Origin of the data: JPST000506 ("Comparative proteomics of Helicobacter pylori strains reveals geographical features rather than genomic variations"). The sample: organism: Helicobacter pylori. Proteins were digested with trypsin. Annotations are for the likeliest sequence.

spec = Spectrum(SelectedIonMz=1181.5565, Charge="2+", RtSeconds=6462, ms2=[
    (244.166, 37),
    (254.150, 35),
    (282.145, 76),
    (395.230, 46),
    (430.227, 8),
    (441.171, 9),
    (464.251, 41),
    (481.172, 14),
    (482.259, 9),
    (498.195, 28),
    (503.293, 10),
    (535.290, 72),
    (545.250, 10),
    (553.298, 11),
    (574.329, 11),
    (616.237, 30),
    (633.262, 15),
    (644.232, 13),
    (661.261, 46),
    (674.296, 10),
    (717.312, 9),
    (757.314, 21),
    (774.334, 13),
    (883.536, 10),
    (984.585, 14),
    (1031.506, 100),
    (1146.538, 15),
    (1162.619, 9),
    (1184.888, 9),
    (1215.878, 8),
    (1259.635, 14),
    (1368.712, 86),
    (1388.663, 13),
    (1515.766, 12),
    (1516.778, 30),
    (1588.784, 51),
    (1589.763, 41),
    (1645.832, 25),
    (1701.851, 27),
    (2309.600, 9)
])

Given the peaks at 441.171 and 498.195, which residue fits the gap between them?
The two peaks differ by 57.024; this matches glycine (G), residue mass 57.021.

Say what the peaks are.
1031.506: y9
1588.784: y14
661.261: b6
1589.763: y14 isotope
244.166: y2
498.195: b5
1701.851: y15
757.314: b7-NH3
1146.538: y10
633.262: a6
481.172: b5-NH3
1259.635: y11
1388.663: y12
644.232: b6-NH3
774.334: b7
674.296: y6
545.250: y5
717.312: internal-PFLEDD
441.171: b4
430.227: y4

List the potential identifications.
DPNNGYISLEIDPFLEDDAPK (confidence 99%)